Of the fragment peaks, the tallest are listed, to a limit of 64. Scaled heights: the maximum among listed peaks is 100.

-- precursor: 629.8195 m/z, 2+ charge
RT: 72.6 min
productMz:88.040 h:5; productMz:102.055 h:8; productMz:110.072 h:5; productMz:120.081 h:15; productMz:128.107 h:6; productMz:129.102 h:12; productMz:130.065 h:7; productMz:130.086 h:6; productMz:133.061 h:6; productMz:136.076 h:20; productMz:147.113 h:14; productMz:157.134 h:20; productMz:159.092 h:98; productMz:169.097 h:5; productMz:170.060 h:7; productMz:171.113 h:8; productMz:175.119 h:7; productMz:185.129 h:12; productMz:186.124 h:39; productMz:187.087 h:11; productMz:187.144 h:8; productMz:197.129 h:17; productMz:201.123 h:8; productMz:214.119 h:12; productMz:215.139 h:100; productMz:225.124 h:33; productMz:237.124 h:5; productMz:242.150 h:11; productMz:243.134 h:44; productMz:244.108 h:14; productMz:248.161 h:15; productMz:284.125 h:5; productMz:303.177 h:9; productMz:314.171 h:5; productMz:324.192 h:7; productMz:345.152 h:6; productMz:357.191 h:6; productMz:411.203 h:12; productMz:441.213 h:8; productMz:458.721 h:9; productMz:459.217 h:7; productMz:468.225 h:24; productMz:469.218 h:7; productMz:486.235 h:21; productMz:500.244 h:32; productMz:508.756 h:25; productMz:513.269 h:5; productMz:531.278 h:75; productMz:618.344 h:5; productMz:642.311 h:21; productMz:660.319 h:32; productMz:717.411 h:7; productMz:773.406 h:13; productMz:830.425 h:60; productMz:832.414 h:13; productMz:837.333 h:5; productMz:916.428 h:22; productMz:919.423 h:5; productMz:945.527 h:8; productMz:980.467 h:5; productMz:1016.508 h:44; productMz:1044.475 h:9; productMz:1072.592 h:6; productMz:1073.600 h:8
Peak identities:
  147.11 y1
  248.16 y2
  531.28 y5
  660.32 y6
  773.41 y7
  830.43 y8
  1016.51 y9
  508.76 y9++
  243.13 b2
  486.24 b4
  129.10 y1-H2O
  130.09 y1-NH3
  513.27 y5-H2O
  642.31 y6-H2O
  500.24 y9-NH3++
  225.12 b2-H2O
  411.20 b3-H2O
  468.23 b4-H2O
  102.06 a1
  215.14 a2
  171.11 int. GI
  244.11 int. WG
  284.13 int. EPG
  357.19 int. IWG
  159.09 imm(W)
Putative peptide: EIWGIEPGETK - 99%
Modifications: none
Backbone bonds with an ion: 7 of 10
From protein: Alpha-1,4 glucan phosphorylase (WBGene00276161, A0A2A6CT60)
Taxon: Pristionchus pacificus
Neutral mass: 1257.624 Da
Order not fixed by the main ion series: E1-I2, P7-E9

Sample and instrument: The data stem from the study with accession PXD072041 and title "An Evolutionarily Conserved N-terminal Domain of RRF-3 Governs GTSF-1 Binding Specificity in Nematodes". The study covers Caenorhabditis briggsae and Pristionchus pacificus. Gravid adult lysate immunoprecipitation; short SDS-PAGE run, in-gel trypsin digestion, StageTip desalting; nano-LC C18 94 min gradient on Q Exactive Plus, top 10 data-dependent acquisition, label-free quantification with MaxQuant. Protein cleavage by trypsin. Spectra from Q Exactive Plus, fragmentation method HCD.